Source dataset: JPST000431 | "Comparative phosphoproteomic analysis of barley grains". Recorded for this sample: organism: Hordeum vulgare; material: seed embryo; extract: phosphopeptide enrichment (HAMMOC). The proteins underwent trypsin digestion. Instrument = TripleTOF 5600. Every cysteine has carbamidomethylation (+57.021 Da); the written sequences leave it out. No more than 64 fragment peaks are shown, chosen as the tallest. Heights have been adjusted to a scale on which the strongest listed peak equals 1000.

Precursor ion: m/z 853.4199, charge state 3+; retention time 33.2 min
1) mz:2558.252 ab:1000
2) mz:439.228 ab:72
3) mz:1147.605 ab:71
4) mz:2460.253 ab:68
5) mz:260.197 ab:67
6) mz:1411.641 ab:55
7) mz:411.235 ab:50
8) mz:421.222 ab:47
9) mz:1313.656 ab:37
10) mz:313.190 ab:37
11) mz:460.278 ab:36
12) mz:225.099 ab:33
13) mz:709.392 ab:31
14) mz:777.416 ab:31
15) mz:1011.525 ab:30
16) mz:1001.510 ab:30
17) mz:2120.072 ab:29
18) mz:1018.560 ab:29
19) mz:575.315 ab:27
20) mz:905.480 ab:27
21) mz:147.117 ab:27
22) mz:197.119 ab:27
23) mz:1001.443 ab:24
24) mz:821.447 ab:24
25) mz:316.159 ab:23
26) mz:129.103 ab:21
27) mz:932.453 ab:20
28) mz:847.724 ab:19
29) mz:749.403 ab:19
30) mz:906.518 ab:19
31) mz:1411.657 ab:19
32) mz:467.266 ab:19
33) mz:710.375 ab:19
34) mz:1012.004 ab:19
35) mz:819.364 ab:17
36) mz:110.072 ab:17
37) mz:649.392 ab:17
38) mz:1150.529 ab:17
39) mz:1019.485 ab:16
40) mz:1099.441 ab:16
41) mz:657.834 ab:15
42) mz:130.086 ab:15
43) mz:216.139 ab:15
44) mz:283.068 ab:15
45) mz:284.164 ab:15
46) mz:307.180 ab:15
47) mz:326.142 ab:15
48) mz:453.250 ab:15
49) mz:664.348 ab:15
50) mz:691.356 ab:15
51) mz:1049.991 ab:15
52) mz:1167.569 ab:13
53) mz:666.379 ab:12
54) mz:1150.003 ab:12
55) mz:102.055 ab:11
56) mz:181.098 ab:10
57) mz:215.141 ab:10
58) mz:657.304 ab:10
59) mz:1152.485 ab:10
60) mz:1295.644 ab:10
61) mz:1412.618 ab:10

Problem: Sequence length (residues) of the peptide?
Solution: 22 residues.

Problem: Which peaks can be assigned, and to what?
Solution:
* 260.197 = y2
* 460.278 = y4
* 819.364 = y7
* 932.453 = y8
* 1019.485 = y9
* 1411.641 = y12
* 1012.004 = y17++
* 215.141 = b2
* 439.228 = b4
* 777.416 = b7
* 905.480 = b8
* 453.250 = b8++
* 1018.560 = b9
* 1147.605 = b10
* 1411.657 = b12
* 1049.991 = b18++
* 129.103 = y1-H2O
* 130.086 = y1-NH3
* 1313.656 = y12-H3PO4
* 1011.525 = y18-H3PO4++
* 284.164 = b3-H2O
* 421.222 = b4-H2O
* 821.447 = b15-H3PO4++
* 411.235 = a4
* 102.055 = imm E
* 110.072 = imm H

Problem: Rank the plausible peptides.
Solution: ITSHPLQQLEPS[+79.9663]KSIEDDAEIK
Reliability: good, 90%
Alternative assignments: ITSHPLQQLEPSKS[+79.9663]IEDDAEIK - speculative, 5%

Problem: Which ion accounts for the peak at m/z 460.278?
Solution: The signal at m/z 460.278 corresponds to y4, namely the last 4 residues (AEIK), charge 1+.